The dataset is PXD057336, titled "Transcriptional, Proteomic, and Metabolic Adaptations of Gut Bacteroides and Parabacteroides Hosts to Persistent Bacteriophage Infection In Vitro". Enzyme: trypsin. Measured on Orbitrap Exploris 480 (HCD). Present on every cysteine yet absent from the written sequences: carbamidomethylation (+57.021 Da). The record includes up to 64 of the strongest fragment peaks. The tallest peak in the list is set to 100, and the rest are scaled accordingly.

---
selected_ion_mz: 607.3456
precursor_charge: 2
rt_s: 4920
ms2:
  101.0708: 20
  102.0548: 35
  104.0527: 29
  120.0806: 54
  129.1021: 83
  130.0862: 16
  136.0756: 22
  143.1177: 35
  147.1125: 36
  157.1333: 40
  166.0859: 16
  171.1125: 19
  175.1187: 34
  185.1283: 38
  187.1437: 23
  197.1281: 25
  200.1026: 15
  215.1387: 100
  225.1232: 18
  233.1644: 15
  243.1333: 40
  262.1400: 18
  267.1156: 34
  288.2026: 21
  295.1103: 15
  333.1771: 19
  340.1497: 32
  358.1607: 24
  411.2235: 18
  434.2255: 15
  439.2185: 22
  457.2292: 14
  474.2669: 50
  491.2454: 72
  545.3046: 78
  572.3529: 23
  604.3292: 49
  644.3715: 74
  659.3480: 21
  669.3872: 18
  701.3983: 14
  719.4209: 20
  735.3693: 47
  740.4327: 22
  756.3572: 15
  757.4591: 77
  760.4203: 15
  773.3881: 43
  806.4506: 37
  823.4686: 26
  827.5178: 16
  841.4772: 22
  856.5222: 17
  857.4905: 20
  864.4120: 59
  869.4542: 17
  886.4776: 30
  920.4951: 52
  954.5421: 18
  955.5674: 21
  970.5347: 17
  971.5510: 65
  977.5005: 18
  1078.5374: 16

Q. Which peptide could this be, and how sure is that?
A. EIDVLVAGIER
Estimated confidence: 0.99

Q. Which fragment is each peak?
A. 102.0548 = a1; 175.1187 = y1; 215.1387 = a2; 225.1232 = b2-H2O; 243.1333 = b2; 340.1497 = b3-H2O; 358.1607 = b3; 439.2185 = b4-H2O; 457.2292 = b4; 474.2669 = y4; 545.3046 = y5; 644.3715 = y6; 669.3872 = b6; 757.4591 = y7; 856.5222 = y8; 971.5510 = y9
Probable second peptide in the scan: GLKLEQATIEMLGTADK, 3+, precursor 606.66. Ions: 147.1125 = y1; 171.1125 = b2; 262.1400 = y2; 333.1771 = y3; 434.2255 = y4; 491.2454 = y5; 604.3292 = y6; 735.3693 = y7; 740.4327 = b7; 841.4772 = b8; 864.4120 = y8; 977.5005 = y9; 1078.5374 = y10